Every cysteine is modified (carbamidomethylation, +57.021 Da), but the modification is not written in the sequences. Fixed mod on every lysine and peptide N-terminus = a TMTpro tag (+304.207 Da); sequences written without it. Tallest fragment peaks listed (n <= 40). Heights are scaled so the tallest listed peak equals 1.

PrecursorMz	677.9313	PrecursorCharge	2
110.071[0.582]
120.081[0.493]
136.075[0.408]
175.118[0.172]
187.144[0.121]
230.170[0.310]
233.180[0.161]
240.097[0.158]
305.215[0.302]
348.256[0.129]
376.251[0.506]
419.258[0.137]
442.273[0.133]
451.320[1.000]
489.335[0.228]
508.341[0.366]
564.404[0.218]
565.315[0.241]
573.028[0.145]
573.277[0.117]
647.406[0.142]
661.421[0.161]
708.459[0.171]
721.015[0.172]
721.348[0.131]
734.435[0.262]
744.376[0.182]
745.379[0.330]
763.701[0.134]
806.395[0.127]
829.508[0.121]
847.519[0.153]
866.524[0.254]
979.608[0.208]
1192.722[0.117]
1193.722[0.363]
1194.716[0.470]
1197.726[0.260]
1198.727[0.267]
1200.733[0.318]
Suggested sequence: ALGTSIGK
ID confidence: 0.99
Other possibilities: none
Formula: C48[13C]14H109N11[15N]4O17
Error: +0.3 ppm
Explained intensity: 37%
Cleavages seen: 6 of 7
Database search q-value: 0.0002
Species: Homo sapiens
Order taken from the database: G3-T4
Marked peaks:
m/z 305.215: cleaved tag
m/z 348.256: a1
m/z 376.251: b1
m/z 451.320: y1
m/z 489.335: b2
m/z 508.341: y2
m/z 647.406: b4
m/z 708.459: y4
m/z 734.435: b5
m/z 829.508: b6-H2O
m/z 847.519: b6
m/z 866.524: y6
m/z 979.608: y7

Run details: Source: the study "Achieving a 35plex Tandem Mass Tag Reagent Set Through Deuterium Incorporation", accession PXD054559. Source organism: Homo sapiens. Sample details: material: cells. Cleaved with trypsin. The method of fragmentation was HCD.